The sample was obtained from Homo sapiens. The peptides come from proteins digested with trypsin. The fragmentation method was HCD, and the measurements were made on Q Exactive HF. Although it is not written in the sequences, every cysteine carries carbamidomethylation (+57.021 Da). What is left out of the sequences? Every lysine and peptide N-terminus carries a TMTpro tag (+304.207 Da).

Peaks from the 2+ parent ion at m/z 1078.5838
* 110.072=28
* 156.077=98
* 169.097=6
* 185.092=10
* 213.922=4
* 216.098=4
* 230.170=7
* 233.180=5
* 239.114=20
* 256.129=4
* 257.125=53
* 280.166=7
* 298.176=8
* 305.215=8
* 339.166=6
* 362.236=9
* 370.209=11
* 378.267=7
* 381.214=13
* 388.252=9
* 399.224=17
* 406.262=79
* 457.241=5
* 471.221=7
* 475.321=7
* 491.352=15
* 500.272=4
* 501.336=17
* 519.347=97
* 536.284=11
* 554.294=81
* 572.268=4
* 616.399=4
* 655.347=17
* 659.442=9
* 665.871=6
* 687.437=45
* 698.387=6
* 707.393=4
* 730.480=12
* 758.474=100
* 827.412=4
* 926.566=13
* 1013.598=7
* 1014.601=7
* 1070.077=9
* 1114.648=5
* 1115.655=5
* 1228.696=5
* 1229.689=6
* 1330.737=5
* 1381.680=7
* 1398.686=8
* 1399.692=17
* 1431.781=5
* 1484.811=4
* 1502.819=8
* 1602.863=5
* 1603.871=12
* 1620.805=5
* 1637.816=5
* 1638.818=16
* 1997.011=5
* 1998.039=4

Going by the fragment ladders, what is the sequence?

The precursor appears at m/z 1078.5838 with charge 2+; its neutral mass is 2155.153 Da.

For the y series, read from the C-terminus and start from water plus a proton (19.018):
y1 156.077: +137.059 = H
y2 257.125: +101.048 = T
y3 370.209: +113.084 = L/I
y4 457.241: +87.032 = S
y5 554.294: +97.053 = P
y6 655.347: +101.053 = T
y? 1398.686: +743.339 = an unread stretch
y? 1637.816: +239.130 = an unread stretch
From the final y ion to the whole peptide (MH+): 518.34 = a mass that would fit L/I + T, after taking off the terminal +304.21

b series, N-terminal end first, starting from the mass of a proton (1.007):
b1 406.262: +405.255 = T with the terminal +304.21
b2 519.347: +113.085 = L/I
b3 616.399: +97.052 = P
b4 687.437: +71.038 = A
b5 758.474: +71.037 = A
b7 926.566: +168.092 = a mass that would fit A + P
b8 1013.598: +87.032 = S
b9 1114.648: +101.050 = T
b10 1228.696: +114.048 = N
b? 1602.863: +374.167 = an unread stretch

The complement of y 655.347 lies 273.12 from b 1228.696: a mass that would fit C(+57.02) + L/I, or S + W

The steps fix TLPAA[gap 168.092]STN[gap 273.12]TPSLTH, where a mass stands for residues that they leave open. L = Leu or Ile.

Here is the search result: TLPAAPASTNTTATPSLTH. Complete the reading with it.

168.092 Da is PA, whose residues add up to 168.090.
273.12 Da is TTA, whose residues add up to 273.132.
The whole peptide comes to 2155.145 Da, against 2155.153 measured.

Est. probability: 99%
Fragment matches: y1 156.077; y2 257.125; y3 370.209; y4 457.241; y5 554.294; y6 655.347; y14 1398.686; y17 1637.816; b1 406.262; b2 519.347; b3 616.399; b4 687.437; b5 758.474; b7 926.566; b8 1013.598; b9 1114.648; b10 1228.696; b14 1602.863; y2-H2O 239.114; y5-H2O 536.284; b2-H2O 501.336; a1 378.267; a2 491.352; a4 659.442; a5 730.480; parent-NH3^2+ 1070.077; int. PA 169.097; int. PS 185.092; int. TN 216.098; int. PAS 256.129; int. PSL-H2O 280.166; int. PSL 298.176; int. TPSL 399.224; int. PASTN 471.221; int. PASTNT 572.268; Imm-H 110.072; whole tag 305.215; b8 isotope 1014.601; b9 isotope 1115.655; b10 isotope 1229.689